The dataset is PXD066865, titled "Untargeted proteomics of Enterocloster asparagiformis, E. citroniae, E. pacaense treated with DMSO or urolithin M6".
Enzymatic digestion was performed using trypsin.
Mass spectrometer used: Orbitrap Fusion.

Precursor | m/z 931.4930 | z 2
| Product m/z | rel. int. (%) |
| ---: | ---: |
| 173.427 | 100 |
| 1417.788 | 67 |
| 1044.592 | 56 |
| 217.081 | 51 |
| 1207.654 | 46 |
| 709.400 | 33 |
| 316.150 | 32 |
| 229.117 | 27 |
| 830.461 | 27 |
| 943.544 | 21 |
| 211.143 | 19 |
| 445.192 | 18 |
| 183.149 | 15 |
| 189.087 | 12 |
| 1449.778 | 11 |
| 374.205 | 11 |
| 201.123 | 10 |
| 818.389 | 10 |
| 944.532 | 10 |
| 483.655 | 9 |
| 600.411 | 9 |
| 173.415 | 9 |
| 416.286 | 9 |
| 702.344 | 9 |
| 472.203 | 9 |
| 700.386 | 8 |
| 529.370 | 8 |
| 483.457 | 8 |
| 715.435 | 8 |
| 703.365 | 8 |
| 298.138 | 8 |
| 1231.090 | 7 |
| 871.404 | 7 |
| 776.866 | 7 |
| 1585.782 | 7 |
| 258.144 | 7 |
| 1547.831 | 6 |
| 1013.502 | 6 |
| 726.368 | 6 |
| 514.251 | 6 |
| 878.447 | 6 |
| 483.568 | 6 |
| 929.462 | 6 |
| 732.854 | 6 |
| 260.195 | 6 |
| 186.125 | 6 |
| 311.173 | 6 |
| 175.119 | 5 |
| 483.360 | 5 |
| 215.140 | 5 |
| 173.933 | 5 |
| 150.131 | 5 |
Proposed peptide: SEVEPLYTIDDALGVLK (confidence 99%)
Modified residues: none
Calculated mass: 1860.9721 Da
Matched intensity: 64%
Protein's organism: [Clostridium] asparagiforme
Residues whose order the peaks leave open: S1-E2, P5-L6, G14-V15, L16-K17
Fragment ions:
  183.149 internal-PL-28
  189.087 a(2)
  201.123 internal-EV-28
  211.143 internal-PL
  215.140 internal-TI
  217.081 b(2)
  229.117 internal-EV
  260.195 y(2)
  298.138 b(3)-18
  316.150 b(3)
  374.205 internal-PLY
  416.286 y(4)
  445.192 b(4)
  529.370 y(5)
  600.411 y(6)
  703.365 internal-PLYTID
  709.400 y(13)^2+
  715.435 y(7)
  818.389 b(7)
  830.461 y(8)
  943.544 y(9)
  1044.592 y(10)
  1207.654 y(11)
  1417.788 y(13)